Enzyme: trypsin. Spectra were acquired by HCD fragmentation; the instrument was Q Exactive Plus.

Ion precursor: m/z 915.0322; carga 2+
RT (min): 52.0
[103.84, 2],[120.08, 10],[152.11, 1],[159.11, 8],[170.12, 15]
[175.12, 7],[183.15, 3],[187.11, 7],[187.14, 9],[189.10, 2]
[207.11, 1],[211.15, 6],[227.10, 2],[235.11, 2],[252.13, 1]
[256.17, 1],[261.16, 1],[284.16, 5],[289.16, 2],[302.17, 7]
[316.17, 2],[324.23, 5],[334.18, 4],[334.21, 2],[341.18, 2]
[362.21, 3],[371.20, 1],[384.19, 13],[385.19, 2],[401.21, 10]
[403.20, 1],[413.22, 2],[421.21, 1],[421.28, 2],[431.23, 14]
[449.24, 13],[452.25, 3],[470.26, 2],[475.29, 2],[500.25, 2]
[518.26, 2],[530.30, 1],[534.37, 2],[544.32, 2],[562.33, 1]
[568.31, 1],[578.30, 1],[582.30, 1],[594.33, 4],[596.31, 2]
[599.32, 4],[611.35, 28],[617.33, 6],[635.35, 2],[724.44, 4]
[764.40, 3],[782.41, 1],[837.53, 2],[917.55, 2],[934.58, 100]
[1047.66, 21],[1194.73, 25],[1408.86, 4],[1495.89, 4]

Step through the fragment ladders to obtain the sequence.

Converting the precursor at m/z 915.0322 (2+) to neutral mass gives 1828.050 Da.

y series, read from the C-terminus, beginning at water plus a proton (19.018):
y1 175.12: +156.10 = R
y3 401.21: +226.09 = possibly E + P
y5 611.35: +210.14 = possibly L/I + P
y6 724.44: +113.09 = L/I
y7 837.53: +113.09 = L/I
y8 934.58: +97.05 = P
y9 1047.66: +113.08 = L/I
y10 1194.73: +147.07 = F
y ion 1408.86: +214.13 = possibly L/I + T
y ion 1495.89: +87.03 = S
Last y ion to MH+: 333.17 = possibly F + W

b ladder as read from the N-terminus, with a proton (1.007) as the base:
b2 187.11: +186.10 = possibly S + V
b3 334.18: +147.07 = F
b4 421.21: +87.03 = S
b ion 635.35: +214.14 = possibly L/I + T
b ion 782.41: +147.06 = F

Combined: [186.10 Da]FS[214.14 Da]FLPLL[210.14 Da][226.09 Da]R. These steps give only the mass of each gap. Leu and Ile weigh the same, so both are written L.

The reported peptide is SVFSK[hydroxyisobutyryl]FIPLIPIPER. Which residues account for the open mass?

186.10: SV, 186.100 by calculation
214.14: K[hydroxyisobutyryl], 214.132 by calculation
210.14: PI, 210.137 by calculation
226.09: PE, 226.095 by calculation
Calculated mass 1828.050 Da; observed 1828.050 Da.

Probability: 0.90
Peaks accounted for: y1 at 175.12; y3 at 401.21; y5 at 611.35; y6 at 724.44; y7 at 837.53; y8 at 934.58; y9 at 1047.66; y10 at 1194.73; y11 at 1408.86; y12 at 1495.89; b2 at 187.11; b3 at 334.18; b4 at 421.21; b5 at 635.35; b6 at 782.41; y3-NH3 at 384.19; y5-NH3 at 594.33; y8-NH3 at 917.55; b3-H2O at 316.17; b4-H2O at 403.20; b5-H2O at 617.33; b6-H2O at 764.40; b9-H2O^2 at 544.32; a2 at 159.11; internal IP-CO at 183.15; internal FS-CO at 207.11; internal IP at 211.15; internal PE at 227.10; internal FS at 235.11; internal FI at 261.16; internal SK[hydroxyisobutyryl]-H2O at 284.16; internal SK[hydroxyisobutyryl] at 302.17; internal IPL at 324.23; internal K[hydroxyisobutyryl]F-CO at 334.21; internal K[hydroxyisobutyryl]F at 362.21; internal PLIP at 421.28; internal FSK[hydroxyisobutyryl]-H2O at 431.23; internal FSK[hydroxyisobutyryl] at 449.24; internal K[hydroxyisobutyryl]FI at 475.29; internal SK[hydroxyisobutyryl]FI at 562.33; internal FSK[hydroxyisobutyryl]F at 596.31; F immonium at 120.08